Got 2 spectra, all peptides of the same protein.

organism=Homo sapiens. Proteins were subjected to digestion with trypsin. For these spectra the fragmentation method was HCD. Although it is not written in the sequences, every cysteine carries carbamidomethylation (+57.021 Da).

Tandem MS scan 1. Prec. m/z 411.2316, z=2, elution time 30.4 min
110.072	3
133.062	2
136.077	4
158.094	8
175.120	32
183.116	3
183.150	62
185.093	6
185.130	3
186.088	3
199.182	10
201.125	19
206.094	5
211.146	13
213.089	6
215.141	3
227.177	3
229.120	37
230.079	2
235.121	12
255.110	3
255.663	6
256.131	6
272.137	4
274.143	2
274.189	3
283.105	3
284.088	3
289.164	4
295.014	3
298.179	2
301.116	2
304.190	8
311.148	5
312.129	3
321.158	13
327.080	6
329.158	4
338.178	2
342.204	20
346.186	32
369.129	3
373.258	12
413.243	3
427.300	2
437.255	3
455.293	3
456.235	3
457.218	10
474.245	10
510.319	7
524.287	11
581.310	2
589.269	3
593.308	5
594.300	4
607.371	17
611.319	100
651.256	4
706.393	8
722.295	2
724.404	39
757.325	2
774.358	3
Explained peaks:
m/z 175.120: y1+ +R
m/z 437.255: y3+ +VY
m/z 524.287: y4+ +S
m/z 611.319: y5+ +S
m/z 724.404: y6+ +L
m/z 211.146: b2+ +PL
m/z 298.179: b3+ +S
m/z 158.094: y1-NH3+
m/z 321.158: y2-NH3+
m/z 593.308: y5-H2O+
m/z 706.393: y6-H2O+
m/z 183.150: a2+
m/z 183.116: internal-LS-H2O
m/z 201.125: internal-LS
m/z 256.131: internal-SSV-H2O
m/z 274.143: internal-SSV
m/z 136.077: immonium Y
Best hit: PLSSVYR (99%)

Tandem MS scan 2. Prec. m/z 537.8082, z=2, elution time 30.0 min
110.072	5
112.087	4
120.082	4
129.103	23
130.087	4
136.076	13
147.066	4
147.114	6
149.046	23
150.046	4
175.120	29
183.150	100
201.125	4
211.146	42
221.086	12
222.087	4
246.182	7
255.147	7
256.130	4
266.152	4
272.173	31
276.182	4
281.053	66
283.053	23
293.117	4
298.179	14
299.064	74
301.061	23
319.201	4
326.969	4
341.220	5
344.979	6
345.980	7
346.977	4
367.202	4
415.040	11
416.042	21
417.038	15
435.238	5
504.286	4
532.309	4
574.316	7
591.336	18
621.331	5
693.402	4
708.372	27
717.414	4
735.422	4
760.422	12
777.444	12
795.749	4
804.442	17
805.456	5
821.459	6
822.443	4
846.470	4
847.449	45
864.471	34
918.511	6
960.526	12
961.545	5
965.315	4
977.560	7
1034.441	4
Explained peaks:
m/z 175.120: y1+ +R
m/z 272.173: y2+ +P
m/z 591.336: y4+ +YR
m/z 777.444: y6+ +SV
m/z 864.471: y7+ +S
m/z 977.560: y8+ +L
m/z 211.146: b2+ +PL
m/z 298.179: b3+ +S
m/z 255.147: y2-NH3+
m/z 574.316: y4-NH3+
m/z 760.422: y6-NH3+
m/z 846.470: y7-H2O+
m/z 847.449: y7-NH3+
m/z 960.526: y8-NH3+
m/z 367.202: b4-H2O+
m/z 183.150: a2+
m/z 201.125: internal-LS
m/z 112.087: immonium R-NH3
m/z 136.076: immonium Y
Best hit: PLSSVYRPR (99%)

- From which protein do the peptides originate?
  DNA-directed primase/polymerase protein (PRIMPOL, Q96LW4).

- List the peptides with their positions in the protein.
  PLSSVYR (23-29), PLSSVYRPR (23-31).

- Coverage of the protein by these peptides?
  The covered part amounts to 9 of 560 residues (2%).